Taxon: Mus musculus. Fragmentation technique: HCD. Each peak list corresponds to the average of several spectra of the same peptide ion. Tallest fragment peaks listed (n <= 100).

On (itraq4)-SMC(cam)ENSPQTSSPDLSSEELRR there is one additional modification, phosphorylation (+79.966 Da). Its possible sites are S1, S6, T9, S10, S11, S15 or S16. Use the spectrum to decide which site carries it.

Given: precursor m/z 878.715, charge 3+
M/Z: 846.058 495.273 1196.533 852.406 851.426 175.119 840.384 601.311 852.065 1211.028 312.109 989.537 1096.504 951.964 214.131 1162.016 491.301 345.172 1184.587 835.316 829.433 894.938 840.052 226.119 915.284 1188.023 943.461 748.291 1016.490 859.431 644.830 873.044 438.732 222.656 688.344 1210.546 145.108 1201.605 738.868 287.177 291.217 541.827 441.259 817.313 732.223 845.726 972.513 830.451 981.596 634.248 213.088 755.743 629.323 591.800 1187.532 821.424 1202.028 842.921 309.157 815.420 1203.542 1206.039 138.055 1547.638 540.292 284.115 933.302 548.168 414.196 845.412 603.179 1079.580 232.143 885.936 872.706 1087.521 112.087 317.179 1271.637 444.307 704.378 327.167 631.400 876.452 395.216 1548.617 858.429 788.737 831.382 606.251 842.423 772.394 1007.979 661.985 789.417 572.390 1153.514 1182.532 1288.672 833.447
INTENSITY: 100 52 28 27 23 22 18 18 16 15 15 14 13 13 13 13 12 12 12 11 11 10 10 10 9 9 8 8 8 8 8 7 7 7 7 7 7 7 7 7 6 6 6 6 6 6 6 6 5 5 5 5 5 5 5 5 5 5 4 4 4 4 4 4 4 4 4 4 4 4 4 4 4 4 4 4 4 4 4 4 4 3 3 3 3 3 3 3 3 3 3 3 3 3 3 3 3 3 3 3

It is on S1, making the peptide (itraq4)-S(ph)MC(cam)ENSPQTSSPDLSSEELRR. Localization to S1 is in line with b1 at 312.109, y17++ at 951.964 and y19++ at 1096.504; localization to S6 is not. For b1 at 312.109, y15++ at 851.426 and y19++ at 1096.504, S1 gives a match and placement on T9 gives none. S1 accounts for b1 at 312.109, y15++ at 851.426 and y19++ at 1096.504, which S10 cannot do.

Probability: 99%
Ions assigned: y1 (175.119); y3 (444.307); y3++ (222.656); y4++ (287.177); y6 (789.417); y6++ (395.216); y7 (876.452); y7++ (438.732); y8 (989.537); y8++ (495.273); y10 (1201.605); y10++ (601.311); y11++ (644.830); y12++ (688.344); y13++ (738.868); y15++ (851.426); y16++ (894.938); y17++ (951.964); y18++ (1016.490); y19++ (1096.504); y20++ (1162.016); b1 (312.109); b3 (603.179); b4 (732.223); b6 (933.302); y6-NH3 (772.394); y7-NH3 (859.431); y8-NH3 (972.513); y10-NH3 (1184.587); y11-NH3 (1271.637); y15-H2O++ (842.423); y15-NH3++ (842.921); y16-H2O++ (885.936); y17-NH3++ (943.461); y18-NH3++ (1007.979); y20-NH3++ (1153.514); b2-H3PO4 (345.172); b4-H3PO4 (634.248); b5-H3PO4 (748.291); b6-H3PO4 (835.316); b6-H2O (915.284); b13-H3PO4 (1547.638); a1 (284.115); precursor-H3PO4+++ (846.058); precursor-H2O+++ (872.706); precursor-NH3+++ (873.044); internal PD (213.088); internal PQ (226.119); internal PQT-H2O (309.157); internal PQT (327.167); internal SPQT (414.196); immonium R-NH3 (112.087); cleaved tag (145.108); b13-H3PO4 13C (1548.617)